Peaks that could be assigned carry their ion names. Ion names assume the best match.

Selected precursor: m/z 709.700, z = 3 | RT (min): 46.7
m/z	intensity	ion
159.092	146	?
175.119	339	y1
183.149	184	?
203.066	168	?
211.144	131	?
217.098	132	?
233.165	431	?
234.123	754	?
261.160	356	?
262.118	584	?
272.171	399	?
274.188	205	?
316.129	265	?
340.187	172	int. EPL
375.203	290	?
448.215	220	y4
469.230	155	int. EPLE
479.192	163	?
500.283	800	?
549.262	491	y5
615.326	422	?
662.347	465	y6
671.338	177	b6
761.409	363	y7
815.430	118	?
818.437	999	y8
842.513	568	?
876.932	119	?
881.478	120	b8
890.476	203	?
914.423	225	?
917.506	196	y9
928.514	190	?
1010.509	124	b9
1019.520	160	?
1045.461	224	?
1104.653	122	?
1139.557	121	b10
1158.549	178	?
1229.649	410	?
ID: ILNNSEPLEEAVGVLTSADR
How sure: 99%
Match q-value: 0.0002
Neutral mass: 2126.078 Da

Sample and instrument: organism=Pocillopora acuta. Conditions of this sample: material: whole larvae (pool of 10); time: stage 4 settler. Peptides were produced with trypsin as the protease. Spectra from Q Exactive HF, fragmentation method HCD.